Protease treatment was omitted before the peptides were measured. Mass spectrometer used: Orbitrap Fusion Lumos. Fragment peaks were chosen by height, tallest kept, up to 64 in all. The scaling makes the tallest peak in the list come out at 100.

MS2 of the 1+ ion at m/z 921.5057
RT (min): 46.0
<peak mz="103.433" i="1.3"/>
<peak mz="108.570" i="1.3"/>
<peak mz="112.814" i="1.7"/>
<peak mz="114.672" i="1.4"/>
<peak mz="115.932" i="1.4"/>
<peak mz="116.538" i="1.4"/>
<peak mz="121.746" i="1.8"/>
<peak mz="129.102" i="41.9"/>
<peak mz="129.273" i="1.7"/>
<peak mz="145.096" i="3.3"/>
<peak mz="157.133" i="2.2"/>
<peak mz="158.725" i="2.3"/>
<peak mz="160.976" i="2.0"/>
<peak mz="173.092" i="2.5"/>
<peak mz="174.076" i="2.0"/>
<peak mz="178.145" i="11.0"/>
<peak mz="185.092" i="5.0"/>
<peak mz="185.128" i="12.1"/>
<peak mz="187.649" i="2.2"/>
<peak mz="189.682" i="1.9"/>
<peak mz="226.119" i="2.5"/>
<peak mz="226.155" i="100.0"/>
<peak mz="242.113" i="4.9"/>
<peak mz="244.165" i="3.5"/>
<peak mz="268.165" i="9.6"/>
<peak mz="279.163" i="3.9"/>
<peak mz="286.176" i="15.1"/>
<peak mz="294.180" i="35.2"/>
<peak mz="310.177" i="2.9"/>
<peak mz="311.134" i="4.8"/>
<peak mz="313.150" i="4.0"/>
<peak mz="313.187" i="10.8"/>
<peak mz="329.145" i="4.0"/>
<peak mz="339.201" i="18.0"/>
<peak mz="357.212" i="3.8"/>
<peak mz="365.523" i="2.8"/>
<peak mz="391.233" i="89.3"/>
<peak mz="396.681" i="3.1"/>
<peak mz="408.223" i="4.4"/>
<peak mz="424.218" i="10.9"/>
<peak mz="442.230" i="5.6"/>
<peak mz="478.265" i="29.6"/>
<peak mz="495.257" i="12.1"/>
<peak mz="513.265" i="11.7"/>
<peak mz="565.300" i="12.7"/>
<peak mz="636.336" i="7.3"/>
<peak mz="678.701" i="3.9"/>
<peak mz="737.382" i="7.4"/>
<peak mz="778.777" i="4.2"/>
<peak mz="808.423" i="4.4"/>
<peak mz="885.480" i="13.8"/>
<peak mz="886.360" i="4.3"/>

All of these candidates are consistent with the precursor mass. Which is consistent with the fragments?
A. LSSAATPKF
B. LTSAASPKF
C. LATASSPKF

Result: C, LATASSPKF. Looking at matched b and y ions, we get 3 for A, 4 for B and 10 for C.

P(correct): 99%
Marked peaks: internal-AT-CO = 145.096, a2 = 157.133, internal-AT = 173.092, internal-SP = 185.092, b2 = 185.128, internal-PK = 226.155, b3 = 286.176, y2 = 294.180, internal-SPK = 313.187, b4-H2O = 339.201, b4 = 357.212, y3 = 391.233, y4 = 478.265, b6-H2O = 513.265, y5 = 565.300, y6 = 636.336, y7 = 737.382, y8 = 808.423